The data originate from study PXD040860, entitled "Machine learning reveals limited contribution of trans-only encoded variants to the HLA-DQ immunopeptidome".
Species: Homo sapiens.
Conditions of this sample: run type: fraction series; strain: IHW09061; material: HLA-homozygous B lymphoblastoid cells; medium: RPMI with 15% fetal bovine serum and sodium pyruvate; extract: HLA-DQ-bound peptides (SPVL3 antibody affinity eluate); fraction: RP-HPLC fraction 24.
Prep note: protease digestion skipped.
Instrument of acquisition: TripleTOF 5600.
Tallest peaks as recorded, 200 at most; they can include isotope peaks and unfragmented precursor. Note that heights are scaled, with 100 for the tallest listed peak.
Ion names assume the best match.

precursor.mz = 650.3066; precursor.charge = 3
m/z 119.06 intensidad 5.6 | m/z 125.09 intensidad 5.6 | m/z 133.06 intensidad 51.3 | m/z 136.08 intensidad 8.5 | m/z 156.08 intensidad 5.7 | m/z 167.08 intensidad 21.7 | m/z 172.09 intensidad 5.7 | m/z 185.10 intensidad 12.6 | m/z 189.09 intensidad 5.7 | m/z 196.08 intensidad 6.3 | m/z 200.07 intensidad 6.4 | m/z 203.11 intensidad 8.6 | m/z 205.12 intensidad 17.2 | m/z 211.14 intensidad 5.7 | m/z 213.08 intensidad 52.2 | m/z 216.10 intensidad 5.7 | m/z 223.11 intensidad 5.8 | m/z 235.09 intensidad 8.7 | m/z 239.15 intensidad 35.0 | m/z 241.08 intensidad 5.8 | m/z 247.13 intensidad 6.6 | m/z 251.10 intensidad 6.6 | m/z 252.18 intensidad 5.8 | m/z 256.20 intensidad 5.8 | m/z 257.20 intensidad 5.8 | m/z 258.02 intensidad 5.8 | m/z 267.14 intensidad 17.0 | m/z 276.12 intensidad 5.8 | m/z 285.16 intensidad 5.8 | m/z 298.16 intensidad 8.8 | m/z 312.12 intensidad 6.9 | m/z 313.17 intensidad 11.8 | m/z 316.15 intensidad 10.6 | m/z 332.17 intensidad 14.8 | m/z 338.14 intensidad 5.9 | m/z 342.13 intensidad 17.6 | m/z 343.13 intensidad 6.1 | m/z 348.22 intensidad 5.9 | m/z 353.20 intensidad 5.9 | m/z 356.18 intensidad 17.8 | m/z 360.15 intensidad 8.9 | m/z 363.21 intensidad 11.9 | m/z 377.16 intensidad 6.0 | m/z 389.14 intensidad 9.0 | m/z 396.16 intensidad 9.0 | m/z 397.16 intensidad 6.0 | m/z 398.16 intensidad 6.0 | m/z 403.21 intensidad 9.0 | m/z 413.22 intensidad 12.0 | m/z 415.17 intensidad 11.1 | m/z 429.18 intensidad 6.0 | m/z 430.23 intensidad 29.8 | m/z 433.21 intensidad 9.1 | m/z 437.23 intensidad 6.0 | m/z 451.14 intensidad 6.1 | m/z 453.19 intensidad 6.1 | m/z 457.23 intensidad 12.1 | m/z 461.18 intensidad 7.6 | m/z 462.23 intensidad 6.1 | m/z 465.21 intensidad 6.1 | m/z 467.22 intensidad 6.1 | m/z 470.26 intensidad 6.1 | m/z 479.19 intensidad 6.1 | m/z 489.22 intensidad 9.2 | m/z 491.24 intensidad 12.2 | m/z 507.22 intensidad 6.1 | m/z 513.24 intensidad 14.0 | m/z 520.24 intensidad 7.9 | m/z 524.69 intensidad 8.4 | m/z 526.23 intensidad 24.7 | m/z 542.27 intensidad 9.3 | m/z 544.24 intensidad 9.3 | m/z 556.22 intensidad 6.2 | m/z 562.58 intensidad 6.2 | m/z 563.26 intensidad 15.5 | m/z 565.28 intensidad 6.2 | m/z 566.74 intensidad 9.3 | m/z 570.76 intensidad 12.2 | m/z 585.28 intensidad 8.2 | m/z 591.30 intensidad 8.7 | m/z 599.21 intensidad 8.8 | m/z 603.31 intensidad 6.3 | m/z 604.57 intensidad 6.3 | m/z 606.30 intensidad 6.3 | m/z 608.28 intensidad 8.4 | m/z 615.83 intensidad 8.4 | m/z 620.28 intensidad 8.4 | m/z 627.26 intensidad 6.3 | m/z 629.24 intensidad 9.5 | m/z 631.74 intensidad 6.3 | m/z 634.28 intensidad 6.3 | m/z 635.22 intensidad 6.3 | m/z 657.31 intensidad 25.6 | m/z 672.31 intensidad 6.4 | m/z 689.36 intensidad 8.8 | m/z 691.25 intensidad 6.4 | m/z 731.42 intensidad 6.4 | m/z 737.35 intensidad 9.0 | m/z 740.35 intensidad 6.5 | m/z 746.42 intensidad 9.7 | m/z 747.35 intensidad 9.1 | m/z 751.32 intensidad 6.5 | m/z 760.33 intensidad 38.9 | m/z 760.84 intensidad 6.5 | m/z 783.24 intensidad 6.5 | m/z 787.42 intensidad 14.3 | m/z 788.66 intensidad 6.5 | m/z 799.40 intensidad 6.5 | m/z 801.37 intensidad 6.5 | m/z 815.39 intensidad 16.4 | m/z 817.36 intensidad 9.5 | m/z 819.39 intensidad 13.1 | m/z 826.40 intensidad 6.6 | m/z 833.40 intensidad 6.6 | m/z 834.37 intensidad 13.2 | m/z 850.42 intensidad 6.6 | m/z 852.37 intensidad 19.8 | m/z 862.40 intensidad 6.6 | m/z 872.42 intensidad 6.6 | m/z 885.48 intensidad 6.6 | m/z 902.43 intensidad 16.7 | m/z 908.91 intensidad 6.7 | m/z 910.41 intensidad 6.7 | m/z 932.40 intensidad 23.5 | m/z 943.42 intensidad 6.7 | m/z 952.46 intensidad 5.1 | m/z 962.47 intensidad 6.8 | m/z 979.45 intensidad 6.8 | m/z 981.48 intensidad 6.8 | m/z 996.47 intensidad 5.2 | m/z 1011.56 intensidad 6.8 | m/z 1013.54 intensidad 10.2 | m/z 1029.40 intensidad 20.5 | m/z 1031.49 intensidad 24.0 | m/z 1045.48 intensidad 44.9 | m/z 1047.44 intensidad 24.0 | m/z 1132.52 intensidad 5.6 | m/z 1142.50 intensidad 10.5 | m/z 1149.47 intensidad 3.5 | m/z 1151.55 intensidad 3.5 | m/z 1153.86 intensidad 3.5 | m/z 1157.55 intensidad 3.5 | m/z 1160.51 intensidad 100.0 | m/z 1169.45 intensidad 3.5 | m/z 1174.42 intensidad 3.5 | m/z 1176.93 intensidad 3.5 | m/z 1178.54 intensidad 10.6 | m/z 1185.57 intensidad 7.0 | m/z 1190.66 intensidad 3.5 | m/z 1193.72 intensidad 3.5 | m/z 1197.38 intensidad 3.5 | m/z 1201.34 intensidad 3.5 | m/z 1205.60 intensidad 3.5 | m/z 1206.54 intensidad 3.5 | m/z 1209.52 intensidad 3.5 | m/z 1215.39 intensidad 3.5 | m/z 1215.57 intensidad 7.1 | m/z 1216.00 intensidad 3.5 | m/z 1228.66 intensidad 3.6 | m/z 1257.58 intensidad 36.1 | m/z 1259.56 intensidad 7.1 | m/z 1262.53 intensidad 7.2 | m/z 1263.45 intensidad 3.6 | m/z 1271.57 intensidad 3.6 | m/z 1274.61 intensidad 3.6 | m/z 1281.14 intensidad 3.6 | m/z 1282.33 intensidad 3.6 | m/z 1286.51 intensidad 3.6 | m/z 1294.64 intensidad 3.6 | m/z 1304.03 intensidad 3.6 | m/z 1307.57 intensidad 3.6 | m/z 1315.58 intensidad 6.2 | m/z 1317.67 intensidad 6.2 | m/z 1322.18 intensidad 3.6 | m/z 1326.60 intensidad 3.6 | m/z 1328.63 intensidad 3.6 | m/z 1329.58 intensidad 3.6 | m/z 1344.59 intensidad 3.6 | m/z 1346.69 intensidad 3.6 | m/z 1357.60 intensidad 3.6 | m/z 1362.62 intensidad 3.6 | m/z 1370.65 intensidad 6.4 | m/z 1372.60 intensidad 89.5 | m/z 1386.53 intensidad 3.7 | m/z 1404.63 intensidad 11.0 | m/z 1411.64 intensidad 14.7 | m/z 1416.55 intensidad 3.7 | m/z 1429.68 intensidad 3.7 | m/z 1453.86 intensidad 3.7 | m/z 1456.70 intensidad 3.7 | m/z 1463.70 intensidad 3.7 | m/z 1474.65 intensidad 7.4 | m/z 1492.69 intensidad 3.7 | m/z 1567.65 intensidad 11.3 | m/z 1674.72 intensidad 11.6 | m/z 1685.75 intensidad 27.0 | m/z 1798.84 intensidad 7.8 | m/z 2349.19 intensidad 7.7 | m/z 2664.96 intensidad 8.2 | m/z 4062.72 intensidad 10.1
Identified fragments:
  430.23 y4
  213.08 b2 +DP
  342.13 b3 +E
  932.40 b8
  1047.44 b9 +D
  1160.51 b10 +L
  1257.58 b11 +P
  1372.60 b12 +D
  760.33 b13^2 +F
  852.37 b15^2 +PS
  908.91 b16^2 +I
  316.15 y3-NH3
  1029.40 b9-H2O
  1142.50 b10-H2O
  620.28 b11-H2O^2
  751.32 b13-H2O^2
  1685.75 b15-H2O
  1798.84 b16-H2O
  185.10 a2
  1132.52 a10
  1344.59 a12
  360.15 int. PDF
Suggested sequence: DPEESFARDLPDFPSIN, probability 99%
Mods: none; Elemental formula: C86H125N21O31; Theoretical neutral mass: 1947.8850 Da; Matched intensity: 28%; Cleavages seen: 10 of 16; Protein match: Reticulophagy regulator 3 (RETREG3, Q86VR2); Residues: 321-337; Taxon: Homo sapiens; Measured neutral mass: 1947.898 Da